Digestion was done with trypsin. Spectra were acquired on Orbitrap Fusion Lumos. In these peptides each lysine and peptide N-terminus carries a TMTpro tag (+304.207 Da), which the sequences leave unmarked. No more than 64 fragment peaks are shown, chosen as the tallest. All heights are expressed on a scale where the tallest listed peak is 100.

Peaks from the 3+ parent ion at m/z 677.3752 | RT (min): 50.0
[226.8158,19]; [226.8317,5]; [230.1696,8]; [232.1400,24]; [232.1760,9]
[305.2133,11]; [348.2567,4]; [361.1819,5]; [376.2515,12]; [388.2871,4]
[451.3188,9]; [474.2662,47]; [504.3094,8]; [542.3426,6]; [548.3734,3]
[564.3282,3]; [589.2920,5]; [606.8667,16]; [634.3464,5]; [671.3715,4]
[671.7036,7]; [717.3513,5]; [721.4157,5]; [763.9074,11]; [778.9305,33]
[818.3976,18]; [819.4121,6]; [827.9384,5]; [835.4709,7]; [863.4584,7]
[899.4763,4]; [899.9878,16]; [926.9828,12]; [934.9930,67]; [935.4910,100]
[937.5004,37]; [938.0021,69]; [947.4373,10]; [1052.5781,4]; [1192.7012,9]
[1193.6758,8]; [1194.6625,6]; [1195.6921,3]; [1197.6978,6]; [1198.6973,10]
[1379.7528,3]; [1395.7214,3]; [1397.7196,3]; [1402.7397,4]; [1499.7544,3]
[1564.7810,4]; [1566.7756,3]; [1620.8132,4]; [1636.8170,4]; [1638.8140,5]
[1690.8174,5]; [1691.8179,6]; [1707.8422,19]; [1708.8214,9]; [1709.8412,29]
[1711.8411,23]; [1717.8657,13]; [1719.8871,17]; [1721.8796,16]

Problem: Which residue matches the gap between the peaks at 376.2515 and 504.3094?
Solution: A gap of 128.0579 fits glutamine (Q), residue mass 128.0586.

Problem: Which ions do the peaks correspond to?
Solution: 232.1400 = y2 | 305.2133 = tag ion | 348.2567 = a1 | 361.1819 = y3 | 376.2515 = b1 | 474.2662 = y4 | 504.3094 = b2 | 542.3426 = b4^2 | 589.2920 = y5 | 606.8667 = b5^2 | 634.3464 = b3-17 | 671.3715 = precursor-18^3 | 671.7036 = precursor-17^3 | 717.3513 = y6 | 721.4157 = b7^2 | 763.9074 = y10^2 | 778.9305 = b8^2 | 818.3976 = y7 | 827.9384 = y11^2 | 835.4709 = b9^2 | 899.9878 = b10^2 | 947.4373 = y8 | 1195.6921 = b5-17 | 1379.7528 = y9

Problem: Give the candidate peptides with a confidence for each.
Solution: AQFKETQDLEGR
Certainty: confident, 99%
Other candidates: none

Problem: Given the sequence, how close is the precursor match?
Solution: Calculated m/z: 677.3769; error: -2.5 ppm.